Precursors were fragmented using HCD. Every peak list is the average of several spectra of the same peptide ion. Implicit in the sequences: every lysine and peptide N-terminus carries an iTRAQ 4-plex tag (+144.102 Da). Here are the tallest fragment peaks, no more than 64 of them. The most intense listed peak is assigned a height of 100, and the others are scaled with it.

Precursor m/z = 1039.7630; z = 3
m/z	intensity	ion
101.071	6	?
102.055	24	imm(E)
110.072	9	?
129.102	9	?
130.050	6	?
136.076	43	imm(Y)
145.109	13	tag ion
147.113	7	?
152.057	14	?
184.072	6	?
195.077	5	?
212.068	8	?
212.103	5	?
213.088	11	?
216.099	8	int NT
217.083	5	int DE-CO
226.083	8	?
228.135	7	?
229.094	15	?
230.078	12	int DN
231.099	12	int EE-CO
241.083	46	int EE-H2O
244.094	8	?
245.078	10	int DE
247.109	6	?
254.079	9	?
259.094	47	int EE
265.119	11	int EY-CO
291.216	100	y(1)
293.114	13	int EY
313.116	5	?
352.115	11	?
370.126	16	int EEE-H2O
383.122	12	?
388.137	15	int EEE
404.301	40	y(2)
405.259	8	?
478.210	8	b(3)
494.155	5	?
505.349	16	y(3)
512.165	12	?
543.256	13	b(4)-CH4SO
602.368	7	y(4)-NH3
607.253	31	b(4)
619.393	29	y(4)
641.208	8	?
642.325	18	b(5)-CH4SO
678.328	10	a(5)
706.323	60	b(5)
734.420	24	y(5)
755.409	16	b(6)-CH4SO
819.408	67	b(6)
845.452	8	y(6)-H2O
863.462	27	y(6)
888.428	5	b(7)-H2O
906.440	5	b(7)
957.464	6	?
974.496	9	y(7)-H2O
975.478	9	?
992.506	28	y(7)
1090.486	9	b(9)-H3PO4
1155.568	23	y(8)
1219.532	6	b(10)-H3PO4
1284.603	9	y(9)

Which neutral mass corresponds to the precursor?
Mass (neutral) 3116.267 Da, computed as (m/z − 1.00728) × 3.

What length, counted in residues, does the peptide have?
Peptide length = 23 residues.

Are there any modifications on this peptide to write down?
Yes. The peptide carries the following: oxidation on M3 and phosphorylation on S8.

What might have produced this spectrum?
EGM[+15.9949]EVLSS[+79.9663]DEEEEEEYEEDNTLK
Reliability: 0.90
Alternative assignments: EGM[+15.9949]EVLS[+79.9663]SDEEEEEEYEEDNTLK, probability 0.10

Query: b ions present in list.
b3, b4, b5, b6 and b7.

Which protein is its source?
Acidic leucine-rich nuclear phosphoprotein 32-related protein (PF14_0257, Q8ILI6), residues 168 to 190.

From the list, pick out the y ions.
y1, y2, y3, y4, y5, y6, y7, y8 and y9.

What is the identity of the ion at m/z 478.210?
mz=478.210; ion=b(3); description=the first 3 residues (EGM), charge 1+